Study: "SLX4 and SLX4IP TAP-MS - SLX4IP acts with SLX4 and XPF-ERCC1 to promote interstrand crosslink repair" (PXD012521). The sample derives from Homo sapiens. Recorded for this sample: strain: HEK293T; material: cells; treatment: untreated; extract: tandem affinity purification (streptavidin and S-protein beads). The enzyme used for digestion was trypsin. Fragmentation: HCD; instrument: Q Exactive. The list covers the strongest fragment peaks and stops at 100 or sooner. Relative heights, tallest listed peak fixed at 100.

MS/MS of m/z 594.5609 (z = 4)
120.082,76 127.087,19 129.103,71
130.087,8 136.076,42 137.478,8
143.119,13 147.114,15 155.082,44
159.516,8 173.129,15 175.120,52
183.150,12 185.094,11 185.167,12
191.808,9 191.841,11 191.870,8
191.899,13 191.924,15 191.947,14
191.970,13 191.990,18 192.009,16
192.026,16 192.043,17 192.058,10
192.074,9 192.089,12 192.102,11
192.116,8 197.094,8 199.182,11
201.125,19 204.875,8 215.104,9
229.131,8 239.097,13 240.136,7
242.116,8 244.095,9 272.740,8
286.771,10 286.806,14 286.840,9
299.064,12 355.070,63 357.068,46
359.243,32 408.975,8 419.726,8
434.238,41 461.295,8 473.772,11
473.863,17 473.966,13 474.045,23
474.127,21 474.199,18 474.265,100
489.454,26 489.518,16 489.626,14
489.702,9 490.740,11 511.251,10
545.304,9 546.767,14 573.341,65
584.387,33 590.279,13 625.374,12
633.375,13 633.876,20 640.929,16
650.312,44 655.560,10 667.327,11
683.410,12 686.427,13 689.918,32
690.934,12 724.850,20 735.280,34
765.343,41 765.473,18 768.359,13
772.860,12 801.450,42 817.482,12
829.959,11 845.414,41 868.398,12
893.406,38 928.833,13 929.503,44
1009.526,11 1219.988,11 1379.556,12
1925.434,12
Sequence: GPSPSASQREHQALQDLVDLAR (0.90)
Mods: none; Calculated monoisotopic mass: 2374.1989 Da; Precursor error: +6.5 ppm; Cleavages seen: 10 of 21; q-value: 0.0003; Source protein: Structure-specific endonuclease subunit SLX4 (SLX4, Q8IY92); Precursor neutral mass: 2374.214 Da
Labelled peaks: 175.12 is y1 | 359.24 is y3 | 474.27 is y4 | 573.34 is y5 | 686.43 is y6 | 801.45 is y7 | 929.50 is y8 | 155.08 is b2 | 242.12 is b3 | 667.33 is b13++ | 845.41 is b16++ | 229.13 is y2-NH3 | 127.09 is a2